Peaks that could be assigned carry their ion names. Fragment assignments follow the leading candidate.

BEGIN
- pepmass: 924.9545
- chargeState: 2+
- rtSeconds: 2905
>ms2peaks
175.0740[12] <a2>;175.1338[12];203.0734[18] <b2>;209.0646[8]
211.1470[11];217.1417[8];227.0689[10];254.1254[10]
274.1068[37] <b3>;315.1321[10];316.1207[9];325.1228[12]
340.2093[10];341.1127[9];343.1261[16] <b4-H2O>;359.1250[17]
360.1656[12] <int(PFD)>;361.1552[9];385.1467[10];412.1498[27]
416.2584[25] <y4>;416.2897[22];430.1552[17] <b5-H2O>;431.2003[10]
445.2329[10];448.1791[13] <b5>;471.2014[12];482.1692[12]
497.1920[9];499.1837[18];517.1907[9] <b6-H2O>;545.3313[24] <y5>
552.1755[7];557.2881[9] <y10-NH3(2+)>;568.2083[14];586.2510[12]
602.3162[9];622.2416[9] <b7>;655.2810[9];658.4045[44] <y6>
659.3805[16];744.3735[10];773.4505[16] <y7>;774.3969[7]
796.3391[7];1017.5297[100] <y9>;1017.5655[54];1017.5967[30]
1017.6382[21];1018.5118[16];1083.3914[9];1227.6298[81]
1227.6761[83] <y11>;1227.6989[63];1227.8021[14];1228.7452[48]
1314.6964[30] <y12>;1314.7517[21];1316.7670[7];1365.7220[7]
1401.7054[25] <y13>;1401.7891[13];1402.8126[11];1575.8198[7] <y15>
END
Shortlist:
  SDASSSSPLPFDIEAAVR, 90%
Modified residues: none | Molecular formula: C79H125N21O30 | Calculated monoisotopic mass: 1847.8901 Da | Precursor error: +2.3 ppm | Explained intensity: 40% | Cleavages seen: 10 of 17 | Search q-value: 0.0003

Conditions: Species listed for the study: Arabidopsis thaliana and Zea mays. The study compares the proteomes of ER and Golgi membranes isolated by flotation centrifugation from etiolated maize coleoptiles and young Arabidopsis leaves, focusing on cell wall synthesis enzymes. Maize Golgi membranes were further separated by free-flow electrophoresis into fractions to examine how the proteins are distributed across them. Sucrose-gradient flotation centrifugation of membranes, optional free-flow electrophoresis fractionation, acetone precipitation, overnight trypsin digestion; nanoLC on C18 ChromXP trap and analytical columns (120 min) coupled to a TripleTOF 5600 plus. The enzyme used for digestion was trypsin. For these measurements the instrument was TripleTOF 5600.